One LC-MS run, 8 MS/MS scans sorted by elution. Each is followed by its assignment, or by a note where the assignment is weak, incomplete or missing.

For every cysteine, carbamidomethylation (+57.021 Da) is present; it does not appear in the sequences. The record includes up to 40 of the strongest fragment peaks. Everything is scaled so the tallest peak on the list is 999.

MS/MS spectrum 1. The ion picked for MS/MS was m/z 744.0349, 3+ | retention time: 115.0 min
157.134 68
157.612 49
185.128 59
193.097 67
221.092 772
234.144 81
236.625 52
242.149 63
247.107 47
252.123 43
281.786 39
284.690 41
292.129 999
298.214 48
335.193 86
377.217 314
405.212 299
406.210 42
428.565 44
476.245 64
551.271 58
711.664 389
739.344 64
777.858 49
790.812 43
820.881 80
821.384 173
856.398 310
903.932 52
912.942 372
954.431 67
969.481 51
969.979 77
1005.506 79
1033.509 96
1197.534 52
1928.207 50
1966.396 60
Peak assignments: y2 +SK = 234.144 | y3 +T = 335.193 | y5 +SE = 551.271 | y7 +ST = 739.344 | y9 +SQ = 954.431 | y15^2+ = 820.881 | y16^2+ +A = 856.398 | y17^2+ +I = 912.942 | y18^2+ +I = 969.481 | y20^2+ +GA = 1033.509 | b2 +YG = 221.092 | b3 +A = 292.129 | b4 +I = 405.212 | y17-18^2+ = 903.932 | a2 = 193.097 | a4 = 377.217 | internal AI-28 = 157.134 | internal AI = 185.128 | internal GAI = 242.149 | internal AII = 298.214 | y15^2+ iso1 = 821.384 | y18^2+ iso1 = 969.979
Peptide matches:
* YGAIIASENIDKSQSTSETSK with an M+1 precursor - 99%

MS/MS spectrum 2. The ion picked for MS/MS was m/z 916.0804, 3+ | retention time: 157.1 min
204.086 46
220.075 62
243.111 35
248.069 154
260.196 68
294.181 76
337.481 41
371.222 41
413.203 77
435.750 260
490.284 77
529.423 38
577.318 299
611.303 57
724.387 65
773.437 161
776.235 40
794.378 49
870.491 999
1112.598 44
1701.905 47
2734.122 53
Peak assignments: y2 +LK = 260.196 | y4 +TE = 490.284 | y5 +S = 577.318 | y7 +PV = 773.437 | y8 +P = 870.491 | y8^2+ = 435.750 | y10 +NQ = 1112.598 | b2 +CS = 248.069 | a2 = 220.075 | internal NQ = 243.111 | internal PPV = 294.181 | internal PSLD = 413.203 | internal PPVSTE = 611.303
Peptide matches:
* CSPSLDESNQQANSDNQPPVSTELK with an M+1 precursor - 85%

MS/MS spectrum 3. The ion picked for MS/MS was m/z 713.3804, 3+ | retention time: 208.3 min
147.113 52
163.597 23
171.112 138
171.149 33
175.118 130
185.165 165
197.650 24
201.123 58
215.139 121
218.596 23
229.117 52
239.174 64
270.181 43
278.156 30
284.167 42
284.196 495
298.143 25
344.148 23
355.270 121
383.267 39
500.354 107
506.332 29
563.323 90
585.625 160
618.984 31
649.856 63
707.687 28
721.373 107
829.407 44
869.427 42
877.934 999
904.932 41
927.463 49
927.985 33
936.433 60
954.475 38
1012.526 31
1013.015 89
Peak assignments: y1 +R = 175.118 | y4 +VII = 500.354 | y9^2+ = 563.323 | y12^2+ +SND = 721.373 | y14^2+ +TD = 829.407 | y15^2+ +P = 877.934 | y16^2+ +V = 927.463 | y18^2+ +GL = 1012.526 | b2 +IG = 171.112 | b3 +L = 284.196 | b4 +V = 383.267 | y15-17^2+ = 869.427 | a4 = 355.270 | internal GLV = 270.181
Peptide matches:
* IGLVPTDSNDRPQEDVIIR with an M+1 precursor - 99%

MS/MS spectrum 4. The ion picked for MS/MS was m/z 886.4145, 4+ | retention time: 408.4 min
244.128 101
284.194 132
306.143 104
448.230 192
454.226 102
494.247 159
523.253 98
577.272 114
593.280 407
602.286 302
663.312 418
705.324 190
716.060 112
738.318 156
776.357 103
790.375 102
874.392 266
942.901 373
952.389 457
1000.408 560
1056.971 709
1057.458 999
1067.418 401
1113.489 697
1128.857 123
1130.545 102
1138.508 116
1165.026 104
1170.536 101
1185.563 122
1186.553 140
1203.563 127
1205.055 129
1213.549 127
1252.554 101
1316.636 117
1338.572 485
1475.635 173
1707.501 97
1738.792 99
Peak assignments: y3 +SWR = 448.230 | y4 +E = 577.272 | y5 +Q = 705.324 | y7 +SC = 952.389 | y8 +D = 1067.418 | y11 +SAI = 1338.572 | y12 +H = 1475.635 | y12^2+ = 738.318 | y15^2+ +DFF = 942.901 | y16^2+ +D = 1000.408 | y17^2+ +L = 1056.971 | y18^2+ +L = 1113.489 | y20^2+ +SL = 1213.549 | b3 +SAF = 306.143 | b6 +DKN = 663.312 | b8 +PN = 874.392 | b9^2+ +L = 494.247 | b11 +ES = 1203.563 | b11^2+ = 602.286 | b12 +L = 1316.636 | y20-17^2+ = 1205.055 | b11-18 = 1185.563 | b11-17 = 1186.553 | b11-18^2+ = 593.280 | internal DK = 244.128 | internal PNLE = 454.226
Peptide matches:
* SAFDKNPNLESLLLDDFFHSAIDSCQESWR with an M+1 precursor - 99%

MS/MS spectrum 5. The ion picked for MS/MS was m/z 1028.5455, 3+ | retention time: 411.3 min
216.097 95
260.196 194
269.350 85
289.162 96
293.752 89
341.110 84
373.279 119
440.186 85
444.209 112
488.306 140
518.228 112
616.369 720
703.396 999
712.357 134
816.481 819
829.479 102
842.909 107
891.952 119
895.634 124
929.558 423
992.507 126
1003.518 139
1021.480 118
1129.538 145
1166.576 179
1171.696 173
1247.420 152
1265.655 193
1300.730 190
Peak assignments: y2 +IK = 260.196 | y3 +I = 373.279 | y4 +D = 488.306 | y6 +GA = 616.369 | y7 +S = 703.396 | y8 +L = 816.481 | y9 +I = 929.558 | y11 +EL = 1171.696 | y12 +E = 1300.730 | b11 = 1166.576 | b12 +V = 1265.655 | b14^2+ +TG = 712.357 | b17^2+ +EMV = 891.952 | internal SGA = 216.097
Peptide matches:
* YPNHTVIAGNVVTGEMVEELILSGADIIK with an M+1 precursor - 90%

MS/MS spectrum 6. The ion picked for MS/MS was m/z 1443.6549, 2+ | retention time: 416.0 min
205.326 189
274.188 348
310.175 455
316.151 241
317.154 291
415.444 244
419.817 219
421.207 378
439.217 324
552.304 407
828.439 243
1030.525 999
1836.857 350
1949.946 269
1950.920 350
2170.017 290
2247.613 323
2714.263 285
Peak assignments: y2 +YK = 310.175 | y3 +E = 439.217 | y4 +I = 552.304 | y6 +YL = 828.439 | y8 +AM = 1030.525 | b3 +LSD = 316.151 | y3-18 = 421.207
Peptide matches:
* LSDLDGDGYLDEDEFAVAMYLIEYK with an M+2 precursor - 90%

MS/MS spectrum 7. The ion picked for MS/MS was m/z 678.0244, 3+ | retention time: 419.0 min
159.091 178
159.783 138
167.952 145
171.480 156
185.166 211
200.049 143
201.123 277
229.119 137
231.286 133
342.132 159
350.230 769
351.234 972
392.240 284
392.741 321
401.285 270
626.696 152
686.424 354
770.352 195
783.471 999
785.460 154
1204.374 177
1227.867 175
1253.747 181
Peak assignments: y3 +ILR = 401.285 | y6 +GLD = 686.424 | y7 +P = 783.471 | y7^2+ = 392.240 | a2 = 185.166 | internal PED = 342.132 | imm W = 159.091 | y7^2+ iso1 = 392.741
Peptide matches:
* VLDWPEDFVFPGLDILR with an M+1 precursor - 60%

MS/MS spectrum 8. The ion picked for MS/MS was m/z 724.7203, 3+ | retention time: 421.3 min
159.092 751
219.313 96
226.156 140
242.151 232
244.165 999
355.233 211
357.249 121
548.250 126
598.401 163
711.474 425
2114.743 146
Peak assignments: y2 +PK = 244.165 | y3 +L = 357.249 | y5 +QI = 598.401 | y6 +I = 711.474 | y2-18 = 226.156 | internal IQ = 242.151 | internal LIQ = 355.233 | imm W = 159.092
Peptide matches:
* QGLADTLSMEDWLIQILPK with an M+1 precursor - 60%

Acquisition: The sample derives from Trichoplax sp. H2. Experimental condition: material: whole animals. The proteins underwent trypsin digestion. The measurements used Q Exactive as the mass spectrometer and HCD for fragmentation.